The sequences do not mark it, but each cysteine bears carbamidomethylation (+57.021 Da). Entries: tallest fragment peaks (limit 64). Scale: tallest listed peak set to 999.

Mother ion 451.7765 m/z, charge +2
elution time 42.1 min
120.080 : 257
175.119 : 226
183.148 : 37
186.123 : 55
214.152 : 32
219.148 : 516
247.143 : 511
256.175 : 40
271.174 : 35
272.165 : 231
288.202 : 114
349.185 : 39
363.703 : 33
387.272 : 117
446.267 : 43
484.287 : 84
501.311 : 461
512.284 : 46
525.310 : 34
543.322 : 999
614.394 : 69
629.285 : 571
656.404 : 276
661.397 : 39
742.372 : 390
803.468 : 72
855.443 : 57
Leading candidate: VFIPSLAR (0.95)
Molecular formula: C43H71N11O10; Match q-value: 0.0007; Source protein: Flocculation protein FLO11-like (CELE_ZK154.5, Q94314); Taxon: Caenorhabditis elegans; Residues whose order the peaks leave open: S5-A7
Peak labels:
120.080 : 257 <imm F>
175.119 : 226 <y1+>
183.148 : 37 <unknown>
186.123 : 55 <unknown>
214.152 : 32 <unknown>
219.148 : 516 <a2+>
247.143 : 511 <b2+>
256.175 : 40 <unknown>
271.174 : 35 <unknown>
272.165 : 231 <y5++>
288.202 : 114 <unknown>
349.185 : 39 <unknown>
363.703 : 33 <unknown>
387.272 : 117 <unknown>
446.267 : 43 <y4+>
484.287 : 84 <unknown>
501.311 : 461 <unknown>
512.284 : 46 <unknown>
525.310 : 34 <y5-H2O+>
543.322 : 999 <y5+>
614.394 : 69 <unknown>
629.285 : 571 <unknown>
656.404 : 276 <y6+>
661.397 : 39 <unknown>
742.372 : 390 <unknown>
803.468 : 72 <y7+>
855.443 : 57 <unknown>

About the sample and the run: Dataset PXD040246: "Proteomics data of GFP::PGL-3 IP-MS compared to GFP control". The sample material stems from Caenorhabditis elegans. Conditions of this sample: material: embryos; treatment: heat stress (26 °C); extract: GFP-Trap immunoprecipitation. The proteins were cleaved with trypsin. Note that the data were acquired on Orbitrap Exploris 480 with HCD fragmentation.